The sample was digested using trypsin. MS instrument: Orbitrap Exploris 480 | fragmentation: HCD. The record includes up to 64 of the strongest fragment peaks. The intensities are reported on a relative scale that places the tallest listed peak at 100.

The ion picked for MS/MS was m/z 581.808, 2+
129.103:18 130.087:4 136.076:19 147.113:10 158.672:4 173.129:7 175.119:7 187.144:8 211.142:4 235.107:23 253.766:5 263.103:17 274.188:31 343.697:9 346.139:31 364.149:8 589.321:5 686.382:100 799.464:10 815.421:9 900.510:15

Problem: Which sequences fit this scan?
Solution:
1) DFTLPISDVR | confident, 99%

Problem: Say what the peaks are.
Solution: y1 (175.119), a2 (235.107), b2 (263.103), y2 (274.188), y6 2+ (343.697), b3-H2O (346.139), b3 (364.149), y5 (589.321), y6 (686.382), y7 (799.464), y8 (900.510)